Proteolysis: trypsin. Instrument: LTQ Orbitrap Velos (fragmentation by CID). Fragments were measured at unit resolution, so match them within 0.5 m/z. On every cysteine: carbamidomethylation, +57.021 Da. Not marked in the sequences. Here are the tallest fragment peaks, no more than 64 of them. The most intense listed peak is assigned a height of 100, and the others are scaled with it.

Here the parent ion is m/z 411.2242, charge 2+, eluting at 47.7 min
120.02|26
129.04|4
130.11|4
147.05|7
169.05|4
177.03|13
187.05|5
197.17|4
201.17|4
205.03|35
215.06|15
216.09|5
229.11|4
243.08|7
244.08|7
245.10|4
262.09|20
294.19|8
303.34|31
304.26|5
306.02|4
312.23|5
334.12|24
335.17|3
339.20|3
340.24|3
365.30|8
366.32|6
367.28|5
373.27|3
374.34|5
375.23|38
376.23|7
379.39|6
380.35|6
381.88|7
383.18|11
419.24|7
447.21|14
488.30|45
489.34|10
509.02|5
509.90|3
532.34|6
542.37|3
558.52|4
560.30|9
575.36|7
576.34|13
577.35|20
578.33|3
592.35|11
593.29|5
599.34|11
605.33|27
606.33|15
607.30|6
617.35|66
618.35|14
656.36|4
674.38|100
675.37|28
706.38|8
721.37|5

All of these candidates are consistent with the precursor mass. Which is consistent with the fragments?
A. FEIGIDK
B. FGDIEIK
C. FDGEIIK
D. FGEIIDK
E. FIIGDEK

Answer: D

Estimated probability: 0.99
What each peak is:
130.11,y1-17
147.05,y1
177.03,a2
187.05,b2-18
205.03,b2
262.09,y2
334.12,b3
375.23,y3
376.23,y3+i
419.24,a4
447.21,b4
488.30,y4
489.34,y4+i
532.34,a5
542.37,b5-18
560.30,b5
599.34,y5-18
617.35,y5
618.35,y5+i
656.36,y6-18
674.38,y6
675.37,b6